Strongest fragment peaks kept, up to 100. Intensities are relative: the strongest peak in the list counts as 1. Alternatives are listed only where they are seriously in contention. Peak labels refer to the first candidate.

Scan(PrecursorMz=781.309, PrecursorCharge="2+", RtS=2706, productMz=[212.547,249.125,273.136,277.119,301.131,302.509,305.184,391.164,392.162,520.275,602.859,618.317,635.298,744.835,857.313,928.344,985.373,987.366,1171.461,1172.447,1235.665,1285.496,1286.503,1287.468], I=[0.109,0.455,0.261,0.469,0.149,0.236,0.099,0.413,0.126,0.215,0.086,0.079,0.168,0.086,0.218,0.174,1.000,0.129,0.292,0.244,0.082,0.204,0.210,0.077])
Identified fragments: 249.13 [a(2)], 273.14 [int(NW-CO)], 277.12 [b(2)], 301.13 [int(NW)], 305.18 [y(3)], 391.16 [b(3)], 520.28 [y(6)], 635.30 [y(7)], 857.31 [y(8)], 928.34 [y(9)], 985.37 [y(10)], 1171.46 [y(11)], 1285.50 [y(12)], 1286.50 [y(12) M+1]
Top candidate: FENWGAC(cys)DGGTGTK
Confidence in the match: 0.90
Modified residues: cysteinylation on C7
Calculated mass: 1560.5973 Da
Explained intensity: 78%
Bonds covered: 8 of 13
Protein: Midkine (MDK, P21741)
Position in protein: 88-101
Order taken from the database: F1-E2, G9-T11, G12-K14

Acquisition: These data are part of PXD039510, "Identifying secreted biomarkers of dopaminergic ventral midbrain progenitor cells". The sample material stems from Homo sapiens. Sample conditions: method: label-free LC-MS/MS, Q Exactive HF-X. Digest: trypsin. Fragmentation was carried out by HCD.